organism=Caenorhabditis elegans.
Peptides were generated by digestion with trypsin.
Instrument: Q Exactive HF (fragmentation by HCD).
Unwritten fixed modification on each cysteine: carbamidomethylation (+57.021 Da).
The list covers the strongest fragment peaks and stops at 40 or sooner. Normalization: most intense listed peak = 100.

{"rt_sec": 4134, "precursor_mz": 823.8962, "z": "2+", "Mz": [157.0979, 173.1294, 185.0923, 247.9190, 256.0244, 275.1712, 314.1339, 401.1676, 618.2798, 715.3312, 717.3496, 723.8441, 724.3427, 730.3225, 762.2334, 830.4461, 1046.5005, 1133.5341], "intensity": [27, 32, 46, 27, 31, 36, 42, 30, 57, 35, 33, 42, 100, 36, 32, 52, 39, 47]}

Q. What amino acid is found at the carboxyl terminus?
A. That is lysine (K).

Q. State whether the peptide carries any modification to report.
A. No, nothing to report.

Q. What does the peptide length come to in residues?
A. It has 15 residues.

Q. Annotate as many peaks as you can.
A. 275.1712 = y2+ +QK, 618.2798 = y5+ +NND, 717.3496 = y6+ +V, 830.4461 = y7+ +I, 1046.5005 = y9+ +SE, 1133.5341 = y10+ +S, 723.8441 = y13++ +PSE, 715.3312 = y13-NH3++, 173.1294 = a2+, 157.0979 = internal SP-CO, 185.0923 = internal SP, 314.1339 = internal PSE, 401.1676 = internal SPSE

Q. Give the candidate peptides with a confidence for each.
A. ISPSESSEIVNNDQK (prob. 0.99)

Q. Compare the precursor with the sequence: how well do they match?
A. Computed m/z 823.8970, giving -1.0 ppm error.

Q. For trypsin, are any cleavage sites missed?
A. Count: 0.